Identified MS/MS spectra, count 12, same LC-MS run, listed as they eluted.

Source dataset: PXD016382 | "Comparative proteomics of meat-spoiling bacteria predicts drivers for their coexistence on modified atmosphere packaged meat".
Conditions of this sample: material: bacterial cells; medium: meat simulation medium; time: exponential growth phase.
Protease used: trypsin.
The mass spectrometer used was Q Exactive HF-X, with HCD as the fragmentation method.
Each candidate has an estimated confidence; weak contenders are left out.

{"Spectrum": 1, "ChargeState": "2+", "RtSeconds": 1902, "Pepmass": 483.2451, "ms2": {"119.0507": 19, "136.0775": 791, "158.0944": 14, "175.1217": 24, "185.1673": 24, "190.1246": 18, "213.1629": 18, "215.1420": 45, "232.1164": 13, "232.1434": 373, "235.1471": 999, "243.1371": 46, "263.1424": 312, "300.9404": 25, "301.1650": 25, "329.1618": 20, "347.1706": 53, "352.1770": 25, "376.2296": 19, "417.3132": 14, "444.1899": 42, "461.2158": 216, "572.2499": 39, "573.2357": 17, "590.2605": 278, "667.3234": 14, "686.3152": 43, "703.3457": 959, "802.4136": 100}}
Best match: YVLENN(deam)GR (high, 99%)
Calculated mass: 964.4614 Da; Mass error: +14.7 ppm
Fragment ions: 136.08 is imm Y | 158.09 is y1-NH3 | 175.12 is y1 | 185.17 is int VL-CO | 213.16 is int VL | 215.14 is int LE-CO | 232.14 is y2 | 235.15 is a2 | 243.14 is int LE | 263.14 is b2 | 329.16 is y3-H2O | 347.17 is y3 | 352.18 is y6++ | 376.23 is b3 | 444.19 is y4-NH3 | 461.22 is y4 | 572.25 is y5-H2O | 573.24 is y5-NH3 | 590.26 is y5 | 686.32 is y6-NH3 | 703.35 is y6 | 802.41 is y7

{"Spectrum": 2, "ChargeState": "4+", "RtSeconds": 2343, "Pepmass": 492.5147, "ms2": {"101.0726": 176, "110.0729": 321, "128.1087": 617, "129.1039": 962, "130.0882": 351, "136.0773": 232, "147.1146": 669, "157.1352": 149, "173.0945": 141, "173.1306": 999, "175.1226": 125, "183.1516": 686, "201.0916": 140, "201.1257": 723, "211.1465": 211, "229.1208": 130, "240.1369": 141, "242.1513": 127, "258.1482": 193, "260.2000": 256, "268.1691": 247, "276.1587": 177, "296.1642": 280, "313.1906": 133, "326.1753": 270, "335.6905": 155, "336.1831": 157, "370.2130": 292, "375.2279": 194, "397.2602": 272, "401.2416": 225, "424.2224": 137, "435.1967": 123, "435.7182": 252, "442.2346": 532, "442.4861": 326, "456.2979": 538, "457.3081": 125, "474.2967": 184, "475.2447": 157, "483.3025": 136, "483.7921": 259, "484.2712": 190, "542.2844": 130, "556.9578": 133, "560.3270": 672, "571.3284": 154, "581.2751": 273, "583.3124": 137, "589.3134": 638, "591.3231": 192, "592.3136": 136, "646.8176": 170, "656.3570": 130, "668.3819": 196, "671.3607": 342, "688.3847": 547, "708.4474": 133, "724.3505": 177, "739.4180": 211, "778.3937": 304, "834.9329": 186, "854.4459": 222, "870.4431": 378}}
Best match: VTPLDEKTDLDAGHVVEK selected as M+1 (high, 99%)
Calculated mass: 1965.0055 Da
Fragment ions: 110.07 is imm H | 129.10 is y1-H2O | 130.09 is y1-NH3 | 147.11 is y1 | 173.13 is a2 | 201.13 is b2 | 258.15 is y2-H2O | 276.16 is y2 | 326.18 is int PLD | 370.21 is y7++ | 375.23 is y3 | 442.23 is y16++++ | 442.49 is y16++++ 13C | 474.30 is y4 | 484.27 is y9++ | 556.96 is y15+++ | 583.31 is int PLDEK | 589.31 is y16+++ | 592.31 is y11++ | 656.36 is y12++ | 668.38 is y6 | 739.42 is y7 | 778.39 is y14++ | 834.93 is y15++ | 854.45 is y8

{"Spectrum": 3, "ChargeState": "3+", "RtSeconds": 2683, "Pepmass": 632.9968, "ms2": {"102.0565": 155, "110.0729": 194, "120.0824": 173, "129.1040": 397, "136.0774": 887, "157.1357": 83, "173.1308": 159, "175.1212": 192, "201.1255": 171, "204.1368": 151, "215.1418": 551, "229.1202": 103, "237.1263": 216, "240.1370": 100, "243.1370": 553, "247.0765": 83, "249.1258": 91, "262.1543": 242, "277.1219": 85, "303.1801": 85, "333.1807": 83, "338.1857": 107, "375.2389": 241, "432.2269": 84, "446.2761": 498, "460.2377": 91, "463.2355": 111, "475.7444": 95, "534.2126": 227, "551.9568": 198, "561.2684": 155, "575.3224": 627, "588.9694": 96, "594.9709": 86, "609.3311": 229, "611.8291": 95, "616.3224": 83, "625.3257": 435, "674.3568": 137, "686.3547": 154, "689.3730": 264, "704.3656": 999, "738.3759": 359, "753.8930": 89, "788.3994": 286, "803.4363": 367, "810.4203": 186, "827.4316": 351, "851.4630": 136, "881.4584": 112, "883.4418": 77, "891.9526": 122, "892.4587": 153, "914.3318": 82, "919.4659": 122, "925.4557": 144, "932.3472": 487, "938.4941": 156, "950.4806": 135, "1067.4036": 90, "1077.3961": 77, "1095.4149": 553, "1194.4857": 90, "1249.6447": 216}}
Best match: IEFEKPNIHNIEEGAR selected as M+1 (high, 99%)
Calculated mass: 1894.9537 Da
Fragment ions: 102.06 is imm E | 110.07 is imm H | 120.08 is imm F | 175.12 is y1 | 215.14 is a2 | 243.14 is b2 | 303.18 is y3 | 432.23 is y4 | 463.24 is y8++ | 551.96 is y14+++ | 561.27 is y5 | 594.97 is y15+++ | 616.32 is y11-H2O++ | 625.33 is y11++ | 674.36 is y6 | 689.37 is y12++ | 753.89 is y13++ | 788.40 is y7 | 827.43 is y14++ | 883.44 is y15-NH3++ | 891.95 is y15++ | 892.46 is y15++ 13C | 925.46 is y8 | 1249.64 is y11

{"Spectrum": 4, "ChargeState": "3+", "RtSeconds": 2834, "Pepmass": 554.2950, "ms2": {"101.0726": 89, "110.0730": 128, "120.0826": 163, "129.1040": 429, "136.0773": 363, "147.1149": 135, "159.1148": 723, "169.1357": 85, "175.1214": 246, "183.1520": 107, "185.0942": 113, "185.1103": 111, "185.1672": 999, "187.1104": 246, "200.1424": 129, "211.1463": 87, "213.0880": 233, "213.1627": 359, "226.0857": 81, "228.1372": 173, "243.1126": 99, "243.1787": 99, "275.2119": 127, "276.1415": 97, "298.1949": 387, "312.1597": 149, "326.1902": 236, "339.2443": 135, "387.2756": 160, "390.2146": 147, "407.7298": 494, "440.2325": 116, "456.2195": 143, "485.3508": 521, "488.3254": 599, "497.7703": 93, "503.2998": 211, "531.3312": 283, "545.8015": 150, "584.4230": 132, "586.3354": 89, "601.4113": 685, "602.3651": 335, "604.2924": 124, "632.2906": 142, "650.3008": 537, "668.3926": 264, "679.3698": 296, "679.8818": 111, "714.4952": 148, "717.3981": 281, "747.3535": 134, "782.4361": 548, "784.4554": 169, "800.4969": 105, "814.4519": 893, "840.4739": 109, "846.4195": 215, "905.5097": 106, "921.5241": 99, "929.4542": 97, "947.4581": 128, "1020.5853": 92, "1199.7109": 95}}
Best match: KWYGDPVPDVIQSR selected as M+1 (high, 99%)
Calculated mass: 1658.8417 Da
Fragment ions: 101.07 is imm Q | 136.08 is imm Y | 175.12 is y1 | 312.16 is int DPV | 390.21 is y3 | 407.73 is y7++ | 503.30 is y4 | 602.37 is y5 | 632.29 is b5-H2O | 650.30 is b5 | 717.40 is y6 | 747.35 is b6 | 814.45 is y7 | 846.42 is b7

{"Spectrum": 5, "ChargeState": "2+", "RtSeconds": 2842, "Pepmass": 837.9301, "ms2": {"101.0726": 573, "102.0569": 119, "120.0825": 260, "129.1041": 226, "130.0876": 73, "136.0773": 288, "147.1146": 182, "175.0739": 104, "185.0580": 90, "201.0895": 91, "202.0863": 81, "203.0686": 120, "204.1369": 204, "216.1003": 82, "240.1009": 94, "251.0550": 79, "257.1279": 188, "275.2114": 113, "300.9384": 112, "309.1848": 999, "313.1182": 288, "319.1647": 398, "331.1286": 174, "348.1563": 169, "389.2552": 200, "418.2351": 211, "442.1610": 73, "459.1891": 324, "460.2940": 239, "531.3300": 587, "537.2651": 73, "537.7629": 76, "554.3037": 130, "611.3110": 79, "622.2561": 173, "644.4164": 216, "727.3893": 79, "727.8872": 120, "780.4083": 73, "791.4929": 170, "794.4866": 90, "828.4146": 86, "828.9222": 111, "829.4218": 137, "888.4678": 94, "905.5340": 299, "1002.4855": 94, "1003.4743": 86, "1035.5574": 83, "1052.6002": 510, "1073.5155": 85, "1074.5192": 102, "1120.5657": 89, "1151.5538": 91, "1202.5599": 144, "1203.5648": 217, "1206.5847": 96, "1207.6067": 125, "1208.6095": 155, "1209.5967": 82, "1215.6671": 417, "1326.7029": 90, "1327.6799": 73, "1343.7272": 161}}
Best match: DSQQYFNFIAANKK selected as M+1 (high, 99%)
Calculated mass: 1672.8209 Da
Fragment ions: 101.07 is imm Q | 120.08 is imm F | 129.10 is y1-H2O | 130.09 is y1-NH3 | 136.08 is imm Y | 147.11 is y1 | 175.07 is a2 | 185.06 is b2-H2O | 203.07 is b2 | 216.10 is int SQ | 257.13 is int QQ | 275.21 is y2 | 313.12 is b3-H2O | 331.13 is b3 | 389.26 is y3 | 442.16 is b4-NH3 | 459.19 is b4 | 460.29 is y4 | 531.33 is y5 | 622.26 is b5 | 644.42 is y6 | 727.89 is y12-NH3++ | 791.49 is y7 | 828.41 is parent-H2O++ | 828.92 is parent-NH3++ | 829.42 is parent-NH3++ 13C | 905.53 is y8 | 1052.60 is y9 | 1215.67 is y10 | 1326.70 is y11-NH3 | 1343.73 is y11

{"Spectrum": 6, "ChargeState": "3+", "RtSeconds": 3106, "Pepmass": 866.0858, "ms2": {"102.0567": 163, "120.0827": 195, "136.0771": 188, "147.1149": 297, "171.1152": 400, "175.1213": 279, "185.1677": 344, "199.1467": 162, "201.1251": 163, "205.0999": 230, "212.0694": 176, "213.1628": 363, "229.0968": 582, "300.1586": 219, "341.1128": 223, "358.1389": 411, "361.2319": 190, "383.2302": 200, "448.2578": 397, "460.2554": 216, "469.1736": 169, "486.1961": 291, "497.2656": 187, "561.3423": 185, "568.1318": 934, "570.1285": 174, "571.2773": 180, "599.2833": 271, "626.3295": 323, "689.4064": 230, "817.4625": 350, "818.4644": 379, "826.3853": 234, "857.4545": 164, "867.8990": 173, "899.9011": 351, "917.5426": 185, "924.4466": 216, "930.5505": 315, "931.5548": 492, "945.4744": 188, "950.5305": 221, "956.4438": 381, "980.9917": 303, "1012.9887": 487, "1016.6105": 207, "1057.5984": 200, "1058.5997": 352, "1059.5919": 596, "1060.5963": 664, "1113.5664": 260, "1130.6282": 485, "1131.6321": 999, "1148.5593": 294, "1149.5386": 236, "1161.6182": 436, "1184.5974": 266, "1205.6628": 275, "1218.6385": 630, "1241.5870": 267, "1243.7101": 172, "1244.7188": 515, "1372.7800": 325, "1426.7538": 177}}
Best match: IGEN(deam)GVLLM(ox)MSDSTNAERPEWTK selected as M+1 (fairly high, 90%)
Calculated mass: 2594.1993 Da
Fragment ions: 102.06 is imm E | 147.11 is y1 | 171.12 is b2 | 300.16 is b3 | 571.28 is b6 | 826.39 is y14++ | 867.90 is y15-CH4SO++ | 899.90 is y15++ | 924.45 is y16-CH4SO++ | 956.44 is y16++ | 980.99 is y17-CH4SO++ | 1012.99 is y17++ | 1148.56 is y20++ | 1241.59 is y22++

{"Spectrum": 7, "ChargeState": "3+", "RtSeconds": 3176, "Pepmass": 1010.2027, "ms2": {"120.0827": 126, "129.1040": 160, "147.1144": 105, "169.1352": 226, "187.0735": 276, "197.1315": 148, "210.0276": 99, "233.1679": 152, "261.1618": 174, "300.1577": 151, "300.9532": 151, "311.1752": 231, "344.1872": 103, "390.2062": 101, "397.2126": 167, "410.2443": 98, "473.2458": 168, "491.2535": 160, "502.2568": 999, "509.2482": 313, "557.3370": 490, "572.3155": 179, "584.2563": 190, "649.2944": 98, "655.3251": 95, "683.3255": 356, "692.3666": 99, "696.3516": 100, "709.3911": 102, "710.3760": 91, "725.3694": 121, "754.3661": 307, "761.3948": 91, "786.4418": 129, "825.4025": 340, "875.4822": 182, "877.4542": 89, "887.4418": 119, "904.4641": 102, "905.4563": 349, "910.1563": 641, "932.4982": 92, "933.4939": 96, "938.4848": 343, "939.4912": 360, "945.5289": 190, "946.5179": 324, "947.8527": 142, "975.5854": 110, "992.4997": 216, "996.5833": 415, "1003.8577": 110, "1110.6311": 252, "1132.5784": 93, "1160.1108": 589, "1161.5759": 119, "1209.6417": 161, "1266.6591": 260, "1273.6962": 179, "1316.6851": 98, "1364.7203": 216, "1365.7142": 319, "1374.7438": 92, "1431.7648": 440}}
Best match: GELPVNVGNDEQDEDTKVINLVTTATKK selected as M+1 (fairly high, 90%)
Calculated mass: 3026.5408 Da
Fragment ions: 129.10 is y1-H2O | 147.11 is y1 | 187.07 is b2 | 300.16 is b3 | 397.21 is b4 | 692.37 is b7-NH3 | 709.39 is b7 | 975.59 is y9 | 1003.86 is parent-H2O+++ | 1160.11 is y21++ | 1209.64 is y22++ | 1266.66 is y23++ | 1364.72 is y25++

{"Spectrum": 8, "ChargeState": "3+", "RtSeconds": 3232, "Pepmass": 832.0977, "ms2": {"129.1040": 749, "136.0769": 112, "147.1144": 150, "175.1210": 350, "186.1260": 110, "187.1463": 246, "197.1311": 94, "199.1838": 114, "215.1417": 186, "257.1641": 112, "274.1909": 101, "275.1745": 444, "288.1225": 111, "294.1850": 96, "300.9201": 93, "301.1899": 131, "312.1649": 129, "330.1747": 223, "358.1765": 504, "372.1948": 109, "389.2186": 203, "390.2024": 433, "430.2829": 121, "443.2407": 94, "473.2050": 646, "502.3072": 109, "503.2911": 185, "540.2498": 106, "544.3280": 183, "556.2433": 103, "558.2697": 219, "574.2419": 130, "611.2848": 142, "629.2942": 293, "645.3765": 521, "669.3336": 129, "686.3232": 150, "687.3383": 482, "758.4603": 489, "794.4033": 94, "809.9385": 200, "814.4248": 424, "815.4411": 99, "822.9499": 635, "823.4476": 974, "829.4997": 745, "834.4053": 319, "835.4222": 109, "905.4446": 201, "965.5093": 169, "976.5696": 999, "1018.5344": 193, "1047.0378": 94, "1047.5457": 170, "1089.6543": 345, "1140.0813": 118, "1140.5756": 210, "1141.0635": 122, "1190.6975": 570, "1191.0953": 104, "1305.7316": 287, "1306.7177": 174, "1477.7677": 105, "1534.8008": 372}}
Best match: ITDAYSTNHNLHNLLLDTYFK selected as M+1 (fairly high, 85%); another sequence or form (very low, 15%)
Calculated mass: 2492.2336 Da
Fragment ions: 129.10 is y1-H2O | 136.08 is imm Y | 147.11 is y1 | 187.15 is a2 | 197.13 is b2-H2O | 215.14 is b2 | 294.19 is y2 | 965.51 is y16++ | 1047.04 is y17++ | 1047.55 is y17++ 13C | 1140.08 is y19++ | 1140.58 is y19++ 13C

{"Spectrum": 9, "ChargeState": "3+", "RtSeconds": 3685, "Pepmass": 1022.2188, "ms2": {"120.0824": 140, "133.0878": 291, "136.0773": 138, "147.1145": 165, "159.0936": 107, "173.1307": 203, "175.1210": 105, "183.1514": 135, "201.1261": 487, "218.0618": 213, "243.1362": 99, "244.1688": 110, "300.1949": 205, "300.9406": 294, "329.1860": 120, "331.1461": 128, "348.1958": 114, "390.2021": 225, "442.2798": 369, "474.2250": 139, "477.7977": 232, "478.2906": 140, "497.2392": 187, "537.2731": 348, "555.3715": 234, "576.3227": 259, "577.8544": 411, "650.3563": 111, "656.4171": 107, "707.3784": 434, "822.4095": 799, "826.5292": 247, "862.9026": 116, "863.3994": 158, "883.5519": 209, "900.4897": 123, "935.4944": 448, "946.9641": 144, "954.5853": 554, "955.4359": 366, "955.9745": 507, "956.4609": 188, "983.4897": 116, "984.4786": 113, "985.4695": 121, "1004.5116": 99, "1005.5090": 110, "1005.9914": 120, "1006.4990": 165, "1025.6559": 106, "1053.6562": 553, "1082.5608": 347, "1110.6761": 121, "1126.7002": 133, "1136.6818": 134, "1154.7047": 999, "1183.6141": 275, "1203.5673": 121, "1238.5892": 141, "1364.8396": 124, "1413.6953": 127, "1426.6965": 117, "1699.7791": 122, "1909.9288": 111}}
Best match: SRVVITGLGAVTPLGNDTETFLN(deam)GIFNEK selected as M+1 (fairly high, 90%)
Calculated mass: 3062.5924 Da
Fragment ions: 120.08 is imm F | 147.11 is y1 | 173.13 is int VT-CO | 201.13 is int VT | 329.19 is int TGLG | 390.20 is y3 | 442.28 is b4 | 477.80 is b10++ | 497.24 is int PLGND | 537.27 is y4 | 555.37 is b5 | 577.85 is b12++ | 650.36 is y5 | 656.42 is b6 | 707.38 is y6 | 822.41 is y7 | 826.53 is b8 | 883.55 is b9 | 935.49 is y8 | 946.96 is y17-NH3++ | 954.59 is b10 | 1005.99 is y18++ | 1006.50 is y18++ 13C | 1025.66 is a11 | 1053.66 is b11 | 1082.56 is y9 | 1126.70 is a12 | 1136.68 is b12-H2O | 1154.70 is b12 | 1183.61 is y10 | 1364.84 is b14 | 1413.70 is y12 | 1699.78 is y15 | 1909.93 is y17

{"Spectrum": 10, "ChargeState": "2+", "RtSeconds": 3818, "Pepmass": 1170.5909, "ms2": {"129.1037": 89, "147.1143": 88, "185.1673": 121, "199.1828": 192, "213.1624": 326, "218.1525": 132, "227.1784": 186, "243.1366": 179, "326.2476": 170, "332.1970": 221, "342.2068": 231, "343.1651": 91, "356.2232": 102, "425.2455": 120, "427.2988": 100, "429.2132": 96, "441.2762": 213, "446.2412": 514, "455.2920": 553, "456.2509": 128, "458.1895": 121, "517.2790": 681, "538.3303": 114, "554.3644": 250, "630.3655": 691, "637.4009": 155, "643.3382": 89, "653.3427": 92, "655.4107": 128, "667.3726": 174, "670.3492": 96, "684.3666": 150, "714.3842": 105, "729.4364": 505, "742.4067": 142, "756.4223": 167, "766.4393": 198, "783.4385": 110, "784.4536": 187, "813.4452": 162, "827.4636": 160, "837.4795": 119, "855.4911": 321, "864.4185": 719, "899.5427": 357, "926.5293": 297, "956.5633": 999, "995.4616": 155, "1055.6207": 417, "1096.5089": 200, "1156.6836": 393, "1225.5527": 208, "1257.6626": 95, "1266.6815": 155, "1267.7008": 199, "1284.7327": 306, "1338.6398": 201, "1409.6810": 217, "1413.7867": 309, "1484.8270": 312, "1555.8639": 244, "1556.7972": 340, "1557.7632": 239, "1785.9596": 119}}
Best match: LIADGVDVFALETMPNFEETK selected as M+1 (high, 98%)
Calculated mass: 2338.1403 Da
Fragment ions: 129.10 is y1-H2O | 147.11 is y1 | 199.18 is a2 | 227.18 is b2 | 684.37 is b7 | 783.44 is b8 | 864.42 is y7 | 995.46 is y8 | 1096.51 is y9 | 1225.55 is y10 | 1338.64 is y11 | 1409.68 is y12

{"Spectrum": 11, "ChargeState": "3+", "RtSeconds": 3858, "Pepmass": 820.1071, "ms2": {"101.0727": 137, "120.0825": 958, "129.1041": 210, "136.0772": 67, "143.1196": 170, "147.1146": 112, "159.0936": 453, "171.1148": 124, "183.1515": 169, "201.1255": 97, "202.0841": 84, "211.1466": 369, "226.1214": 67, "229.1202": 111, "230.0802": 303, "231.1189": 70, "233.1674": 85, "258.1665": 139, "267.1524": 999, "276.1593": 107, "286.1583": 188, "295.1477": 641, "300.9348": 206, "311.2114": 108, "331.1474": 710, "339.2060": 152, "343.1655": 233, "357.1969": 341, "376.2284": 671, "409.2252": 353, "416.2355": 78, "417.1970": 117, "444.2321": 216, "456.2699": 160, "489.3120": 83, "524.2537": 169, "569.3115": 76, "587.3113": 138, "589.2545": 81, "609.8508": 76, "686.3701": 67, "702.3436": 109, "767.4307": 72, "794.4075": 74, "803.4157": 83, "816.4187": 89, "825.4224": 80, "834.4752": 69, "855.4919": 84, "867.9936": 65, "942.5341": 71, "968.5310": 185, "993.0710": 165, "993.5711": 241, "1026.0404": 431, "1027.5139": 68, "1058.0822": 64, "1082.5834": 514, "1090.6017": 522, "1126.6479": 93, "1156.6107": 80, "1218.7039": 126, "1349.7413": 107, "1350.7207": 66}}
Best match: FFIDSDSIALMKPTAALLN(deam)FSR (fairly high, 90%)
Calculated mass: 2457.2614 Da; Mass error: +15.5 ppm
Fragment ions: 120.08 is imm F | 267.15 is a2 | 295.15 is b2 | 357.20 is int MKP | 409.23 is y3 | 524.25 is y4 | 609.85 is y11++ | 767.43 is y14++ | 968.53 is y18++ | 1026.04 is y19++ | 1082.58 is y20++ | 1090.60 is y10 | 1218.70 is y11 | 1349.74 is y12

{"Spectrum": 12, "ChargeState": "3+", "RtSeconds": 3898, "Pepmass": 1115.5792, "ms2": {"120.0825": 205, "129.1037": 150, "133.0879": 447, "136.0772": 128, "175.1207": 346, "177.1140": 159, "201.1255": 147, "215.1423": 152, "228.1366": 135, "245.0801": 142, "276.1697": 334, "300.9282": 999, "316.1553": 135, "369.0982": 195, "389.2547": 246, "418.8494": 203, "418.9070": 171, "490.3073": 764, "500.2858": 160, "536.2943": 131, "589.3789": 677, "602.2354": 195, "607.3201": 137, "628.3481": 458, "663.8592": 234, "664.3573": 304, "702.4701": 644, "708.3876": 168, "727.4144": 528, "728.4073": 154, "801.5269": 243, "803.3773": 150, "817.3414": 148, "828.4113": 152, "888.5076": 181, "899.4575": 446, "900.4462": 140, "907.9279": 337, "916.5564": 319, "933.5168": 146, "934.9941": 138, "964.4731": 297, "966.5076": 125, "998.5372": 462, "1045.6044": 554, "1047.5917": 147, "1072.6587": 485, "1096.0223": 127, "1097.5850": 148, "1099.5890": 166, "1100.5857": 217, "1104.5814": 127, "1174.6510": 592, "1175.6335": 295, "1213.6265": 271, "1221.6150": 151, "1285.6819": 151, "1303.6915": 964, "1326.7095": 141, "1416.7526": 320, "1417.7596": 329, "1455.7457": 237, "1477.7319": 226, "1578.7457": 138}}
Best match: RTELQVGDVTNLEDEDLIEEEDVIVTLTR selected as M+1 (high, 99%)
Calculated mass: 3342.6678 Da
Fragment ions: 175.12 is y1 | 201.13 is int VT | 215.14 is int TL | 228.14 is int QV | 245.08 is int ED | 276.17 is y2 | 316.16 is int DVT | 389.25 is y3 | 490.31 is y4 | 500.29 is b4 | 589.38 is y5 | 607.32 is b11++ | 628.35 is b5 | 663.86 is b12++ | 664.36 is b12++ 13C | 702.47 is y6 | 727.41 is b6 | 801.53 is y7 | 899.46 is b8 | 907.93 is b16++ | 916.56 is y8 | 964.47 is b17++ | 998.54 is b9 | 1045.60 is y9 | 1099.59 is b10 | 1100.59 is b10 13C | 1174.65 is y10 | 1213.63 is b11 | 1285.68 is y11-H2O | 1303.69 is y11 | 1326.71 is b12 | 1416.75 is y12 | 1417.76 is y12 13C | 1455.75 is b13